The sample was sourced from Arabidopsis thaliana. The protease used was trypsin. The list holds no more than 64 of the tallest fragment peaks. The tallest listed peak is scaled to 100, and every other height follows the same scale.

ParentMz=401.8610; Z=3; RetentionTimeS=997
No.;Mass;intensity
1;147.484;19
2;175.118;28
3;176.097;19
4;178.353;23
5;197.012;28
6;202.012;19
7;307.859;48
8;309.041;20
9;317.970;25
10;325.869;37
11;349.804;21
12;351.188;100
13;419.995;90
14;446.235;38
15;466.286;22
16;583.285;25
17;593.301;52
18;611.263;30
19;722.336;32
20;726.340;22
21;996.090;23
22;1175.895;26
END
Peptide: RGHMEFSSPR
Assignment confidence: near certain, 99%
Not ruled out: none
Elemental formula: C50H78N18O15S; Calculated monoisotopic mass: 1202.5615 Da; Mass error: -0.3 ppm; Explained intensity: 40%; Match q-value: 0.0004; Order taken from the database: R1-H3, S7-P9
Annotation: 175.118 is y1; 176.097 is b3^2; 351.188 is b3; 446.235 is y4; 593.301 is y5; 611.263 is b5; 722.336 is y6